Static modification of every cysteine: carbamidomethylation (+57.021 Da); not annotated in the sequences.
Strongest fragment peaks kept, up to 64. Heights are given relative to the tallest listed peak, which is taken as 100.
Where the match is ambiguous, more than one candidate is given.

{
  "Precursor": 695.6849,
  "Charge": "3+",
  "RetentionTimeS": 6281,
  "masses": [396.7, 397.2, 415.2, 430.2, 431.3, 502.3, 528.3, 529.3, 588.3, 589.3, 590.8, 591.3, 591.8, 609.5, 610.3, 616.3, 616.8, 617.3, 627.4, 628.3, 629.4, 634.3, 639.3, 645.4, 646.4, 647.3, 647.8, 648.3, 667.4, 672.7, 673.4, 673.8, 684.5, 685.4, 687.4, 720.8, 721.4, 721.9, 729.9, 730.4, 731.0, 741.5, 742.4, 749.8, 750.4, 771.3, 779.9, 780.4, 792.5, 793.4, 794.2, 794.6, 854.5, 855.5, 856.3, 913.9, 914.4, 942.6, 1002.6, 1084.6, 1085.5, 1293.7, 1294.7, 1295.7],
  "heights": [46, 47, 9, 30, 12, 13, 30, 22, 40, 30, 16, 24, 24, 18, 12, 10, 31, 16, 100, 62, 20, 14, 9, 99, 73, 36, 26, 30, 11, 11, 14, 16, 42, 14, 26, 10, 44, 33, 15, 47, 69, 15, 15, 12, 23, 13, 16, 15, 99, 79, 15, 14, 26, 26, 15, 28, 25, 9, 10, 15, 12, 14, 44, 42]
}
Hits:
* AVEDLVGGINDPIFGGTPEGK	99%
PTMs: none
Chemical formula: C92H145N23O32
Precursor error: -4.7 ppm
Intensity explained: 37%
Specificity: one end was not made by the enzyme
Residues the ladder does not order: A1-D4, N10-D11, G16-T17, P18-K21
Matched peaks: 396.7 [y8²⁺] | 415.2 [b4] | 430.2 [y4] | 528.3 [b5] | 588.3 [y6] | 591.3 [b12²⁺] | 616.8 [y12²⁺] | 627.4 [b6] | 645.4 [y7] | 647.8 [b13²⁺] | 684.5 [b7] | 685.4 [b7 iso1] | 720.8 [b14²⁺ or y15-H2O²⁺] | 729.9 [y15²⁺] | 741.5 [b8] | 792.5 [y8] | 854.5 [b9] | 1002.6 [y10] | 1293.7 [b13]

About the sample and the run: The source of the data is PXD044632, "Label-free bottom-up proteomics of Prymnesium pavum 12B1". The specimen is from Prymnesium parvum. Sample details: strain: 12B1; material: lyophilized cell pellet; extract: tryptic peptides (urea/SDS lysate). Protein cleavage by trypsin. Peptides were fragmented with CID and the spectra were recorded on Orbitrap Fusion. Low-resolution MS/MS; allow 0.5 m/z on fragment masses.